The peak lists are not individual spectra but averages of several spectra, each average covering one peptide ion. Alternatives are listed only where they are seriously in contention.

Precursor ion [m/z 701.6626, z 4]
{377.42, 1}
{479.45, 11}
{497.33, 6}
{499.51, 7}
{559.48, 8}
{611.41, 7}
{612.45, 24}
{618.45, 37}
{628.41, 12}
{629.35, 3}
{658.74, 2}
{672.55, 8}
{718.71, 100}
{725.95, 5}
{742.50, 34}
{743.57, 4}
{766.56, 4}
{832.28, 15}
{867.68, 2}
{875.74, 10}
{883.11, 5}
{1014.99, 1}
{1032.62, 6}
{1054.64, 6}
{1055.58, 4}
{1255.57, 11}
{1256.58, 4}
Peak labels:
618.45: y_8++
718.71: y_10++ +LS
479.45: y_10+++
832.28: y_12++ +NI
875.74: y_13++ +S
499.51: b_3 +[+229.1629]-VIG
612.45: b_4 +I
1054.64: b_8
1255.57: b_10 +SN
628.41: b_10++
1055.58: b_8 13C
1256.58: b_10 13C
Putative peptide: [+229.1629]-VIGIEPSESNILSGGK[+229.1629]PGPHK[+229.1629] - 90%
Elemental formula: C117[13C]12H214N29[15N]3O36; Bond coverage: 7 of 20

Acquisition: Species sampled: Zea mays. Tandem mass spectra were obtained by CID. Fragment m/z values are accurate only to about 0.5.